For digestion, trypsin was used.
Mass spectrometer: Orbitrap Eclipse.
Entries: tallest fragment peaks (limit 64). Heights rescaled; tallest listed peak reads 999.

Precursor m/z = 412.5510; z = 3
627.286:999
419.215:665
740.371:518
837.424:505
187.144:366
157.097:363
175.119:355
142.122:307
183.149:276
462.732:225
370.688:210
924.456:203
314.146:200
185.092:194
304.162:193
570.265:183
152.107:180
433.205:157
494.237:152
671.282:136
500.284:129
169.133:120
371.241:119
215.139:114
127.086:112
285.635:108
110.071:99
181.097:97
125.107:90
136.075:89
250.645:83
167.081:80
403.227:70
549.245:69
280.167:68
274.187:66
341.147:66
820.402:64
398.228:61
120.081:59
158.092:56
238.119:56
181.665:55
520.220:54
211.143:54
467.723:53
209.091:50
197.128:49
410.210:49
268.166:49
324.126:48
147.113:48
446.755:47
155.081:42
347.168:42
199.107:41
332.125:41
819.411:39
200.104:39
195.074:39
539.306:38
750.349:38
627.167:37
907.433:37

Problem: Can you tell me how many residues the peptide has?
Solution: Residue count: 11.

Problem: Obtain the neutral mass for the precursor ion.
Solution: The m/z less the proton mass (1.00728), all multiplied by 3, is 1234.631 Da.

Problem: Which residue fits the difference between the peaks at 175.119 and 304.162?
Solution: The gap equals 129.043 and corresponds to glutamate (E), which has a residue mass of 129.043.

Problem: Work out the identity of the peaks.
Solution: 175.12 y1, 304.16 y2, 433.21 y3, 570.27 y4, 285.64 y4++, 627.29 y5, 314.15 y5++, 740.37 y6, 370.69 y6++, 837.42 y7, 419.22 y7++, 924.46 y8, 462.73 y8++, 215.14 b2, 158.09 y1-NH3, 819.41 y7-H2O, 820.40 y7-NH3, 410.21 y7-H2O++, 907.43 y8-NH3, 197.13 b2-H2O, 187.14 a2, 157.10 internal PS-CO, 167.08 internal PS-H2O, 181.10 internal TP-H2O, 183.15 internal PL-CO, 185.09 internal PS, 199.11 internal TP, 211.14 internal PL, 268.17 internal PLG, 110.07 imm. H

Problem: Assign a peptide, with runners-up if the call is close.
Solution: LTPSPLGHEER
Certainty: 99%
Also possible: none close

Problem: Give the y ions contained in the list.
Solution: y1, y2, y3, y4, y5, y6, y7 and y8.